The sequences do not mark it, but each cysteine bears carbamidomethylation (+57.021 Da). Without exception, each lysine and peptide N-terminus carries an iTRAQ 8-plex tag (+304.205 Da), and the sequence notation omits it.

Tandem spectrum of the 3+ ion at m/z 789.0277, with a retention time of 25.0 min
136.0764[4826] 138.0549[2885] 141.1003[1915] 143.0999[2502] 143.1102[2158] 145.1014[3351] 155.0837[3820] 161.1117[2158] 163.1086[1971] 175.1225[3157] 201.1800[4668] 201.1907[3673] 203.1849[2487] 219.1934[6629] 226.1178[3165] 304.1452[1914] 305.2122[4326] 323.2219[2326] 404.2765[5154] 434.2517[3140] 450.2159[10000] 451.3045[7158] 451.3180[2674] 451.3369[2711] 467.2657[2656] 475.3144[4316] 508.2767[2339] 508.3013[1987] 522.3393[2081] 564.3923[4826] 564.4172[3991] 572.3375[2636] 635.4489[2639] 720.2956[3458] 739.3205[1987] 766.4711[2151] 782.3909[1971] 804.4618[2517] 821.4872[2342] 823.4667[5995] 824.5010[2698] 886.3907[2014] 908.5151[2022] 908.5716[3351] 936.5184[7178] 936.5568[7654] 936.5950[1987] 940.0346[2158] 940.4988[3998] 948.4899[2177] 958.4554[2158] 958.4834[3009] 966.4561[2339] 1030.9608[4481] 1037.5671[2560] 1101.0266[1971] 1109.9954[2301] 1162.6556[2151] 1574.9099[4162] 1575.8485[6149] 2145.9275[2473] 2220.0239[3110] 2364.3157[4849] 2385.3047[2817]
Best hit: EGLTVFRDQEFSSDMGSR
Conf.: good
Formula: C93[13C]7H157N28[15N]O35S | Precursor mass error: -30.0 ppm | Intensity explained: 15% | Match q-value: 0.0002 | Measured neutral mass: 2364.061 Da | Order not shown by the fragments: G2-V5, F6-E10, S12-D14, M15-S17
Ion assignments:
136.0764[4826] [?] 138.0549[2885] [?] 141.1003[1915] [?] 143.0999[2502] [?] 143.1102[2158] [?] 145.1014[3351] [?] 155.0837[3820] [?] 161.1117[2158] [?] 163.1086[1971] [?] 175.1225[3157] [y1] 201.1800[4668] [?] 201.1907[3673] [?] 203.1849[2487] [?] 219.1934[6629] [?] 226.1178[3165] [?] 304.1452[1914] [?] 305.2122[4326] [whole tag] 323.2219[2326] [?] 404.2765[5154] [?] 434.2517[3140] [b1] 450.2159[10000] [y4] 451.3045[7158] [?] 451.3180[2674] [?] 451.3369[2711] [?] 467.2657[2656] [?] 475.3144[4316] [?] 508.2767[2339] [?] 508.3013[1987] [?] 522.3393[2081] [?] 564.3923[4826] [?] 564.4172[3991] [?] 572.3375[2636] [?] 635.4489[2639] [?] 720.2956[3458] [?] 739.3205[1987] [y7] 766.4711[2151] [?] 782.3909[1971] [?] 804.4618[2517] [b5] 821.4872[2342] [?] 823.4667[5995] [?] 824.5010[2698] [?] 886.3907[2014] [y8] 908.5151[2022] [?] 908.5716[3351] [?] 936.5184[7178] [?] 936.5568[7654] [?] 936.5950[1987] [?] 940.0346[2158] [?] 940.4988[3998] [?] 948.4899[2177] [?] 958.4554[2158] [?] 958.4834[3009] [b14 2+] 966.4561[2339] [y17 2+] 1030.9608[4481] [?] 1037.5671[2560] [?] 1101.0266[1971] [?] 1109.9954[2301] [?] 1162.6556[2151] [?] 1574.9099[4162] [?] 1575.8485[6149] [?] 2145.9275[2473] [?] 2220.0239[3110] [?] 2364.3157[4849] [?] 2385.3047[2817] [?]

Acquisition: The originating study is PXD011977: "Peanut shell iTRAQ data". In terms of species, the sample is from Arachis hypogaea. Sample conditions: run type: fraction series; material: shell; extract: high-pH reversed-phase peptide fraction; itraq channels: mixed treatment conditions. enzyme=trypsin. The spectra were recorded on TripleTOF 5600.